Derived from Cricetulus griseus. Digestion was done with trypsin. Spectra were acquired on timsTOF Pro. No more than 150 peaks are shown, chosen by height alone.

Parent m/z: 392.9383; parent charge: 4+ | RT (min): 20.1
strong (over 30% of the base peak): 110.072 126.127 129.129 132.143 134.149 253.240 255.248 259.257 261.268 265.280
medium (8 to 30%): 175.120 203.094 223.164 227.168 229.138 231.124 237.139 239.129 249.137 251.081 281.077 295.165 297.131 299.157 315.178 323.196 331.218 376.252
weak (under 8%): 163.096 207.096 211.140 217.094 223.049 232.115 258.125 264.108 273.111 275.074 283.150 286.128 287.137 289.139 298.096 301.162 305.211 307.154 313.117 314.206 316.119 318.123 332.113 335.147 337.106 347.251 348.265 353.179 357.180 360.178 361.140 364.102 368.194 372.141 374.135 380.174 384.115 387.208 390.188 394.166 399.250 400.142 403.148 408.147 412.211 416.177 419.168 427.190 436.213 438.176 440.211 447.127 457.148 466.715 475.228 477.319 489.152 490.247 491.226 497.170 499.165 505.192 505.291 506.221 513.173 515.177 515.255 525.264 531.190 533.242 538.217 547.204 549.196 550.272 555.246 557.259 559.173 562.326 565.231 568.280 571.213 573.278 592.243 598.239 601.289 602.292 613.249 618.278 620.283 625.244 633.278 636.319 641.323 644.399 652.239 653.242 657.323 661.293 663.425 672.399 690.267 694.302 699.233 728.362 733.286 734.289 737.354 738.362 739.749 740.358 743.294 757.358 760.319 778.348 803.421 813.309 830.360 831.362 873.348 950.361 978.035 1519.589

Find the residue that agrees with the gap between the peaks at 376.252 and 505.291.
The residue mass of glutamate (E) is 129.043, which matches the gap of 129.039.

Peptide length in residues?
A total of 10 residues.

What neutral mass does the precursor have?
That works out to 1567.724 Da: (m/z − 1.00728) × 4.

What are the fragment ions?
175.120 -> y1; 335.147 -> y2; 287.137 -> y4^2; 733.286 -> y5; 376.252 -> b1; 505.291 -> b2; 412.211 -> b8^3; 318.123 -> y2-NH3; 419.168 -> y3-NH3; 555.246 -> y4-H2O; 813.309 -> y6-NH3; 950.361 -> y7-NH3; 110.072 -> imm. H; 126.127 -> reporter ion; 129.129 -> reporter ion; 132.143 -> reporter ion; 134.149 -> reporter ion; 734.289 -> y5 iso1

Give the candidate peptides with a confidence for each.
[TMTpro]-AEPHPC[Carbamidomethyl]HTC[Carbamidomethyl]R (confidence 90%)

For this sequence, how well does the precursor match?
The calculated m/z is 392.9400, so the error is -4.3 ppm.

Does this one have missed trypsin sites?
None present.